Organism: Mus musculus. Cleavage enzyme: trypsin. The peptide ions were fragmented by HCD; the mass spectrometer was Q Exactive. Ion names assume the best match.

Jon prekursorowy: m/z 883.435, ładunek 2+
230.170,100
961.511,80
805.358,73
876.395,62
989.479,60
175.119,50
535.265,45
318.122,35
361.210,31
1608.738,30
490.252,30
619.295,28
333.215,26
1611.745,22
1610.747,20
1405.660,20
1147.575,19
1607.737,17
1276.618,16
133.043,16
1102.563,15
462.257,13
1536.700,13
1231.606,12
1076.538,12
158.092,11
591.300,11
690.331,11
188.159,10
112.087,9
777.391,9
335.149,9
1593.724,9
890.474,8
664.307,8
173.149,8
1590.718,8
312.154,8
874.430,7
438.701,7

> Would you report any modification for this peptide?
Yes, the peptide carries a TMT 6/10/11-plex tag on the N-terminus and carbamidomethylation on C12.

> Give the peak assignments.
| m/z | ion |
|---|---|
| 230.170 | intact tag |
| 961.511 | y(8) |
| 805.358 | b(5) |
| 876.395 | b(6) |
| 989.479 | b(7) |
| 175.119 | y(1) |
| 535.265 | y(4) |
| 318.122 | y(2)-NH3 |
| 361.210 | b(1) |
| 490.252 | b(2) |
| 619.295 | b(3) |
| 333.215 | a(1) |
| 1405.660 | y(12) |
| 1147.575 | y(10) |
| 1276.618 | y(11) |
| 133.043 | C(cam) immonium |
| 1102.563 | b(8) |
| 462.257 | a(2) |
| 1231.606 | b(9) |
| 1076.538 | y(9) |
| 158.092 | y(1)-NH3 |
| 591.300 | a(3) |
| 690.331 | b(4) |
| 112.087 | R-NH3 immonium |
| 777.391 | y(6) |
| 335.149 | y(2) |
| 890.474 | y(7) |
| 664.307 | y(5) |
| 874.430 | precursor-H2O^2 |

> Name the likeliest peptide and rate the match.
[TMT6plex]-MEEADALIESLC[Carbamidomethyl]R, probability 0.99

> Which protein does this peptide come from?
26S proteasome non-ATPase regulatory subunit 1 (Psmd1, Q3TXS7), residues 560 to 572.

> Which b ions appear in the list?
b1, b2, b3, b4, b5, b6, b7, b8 and b9.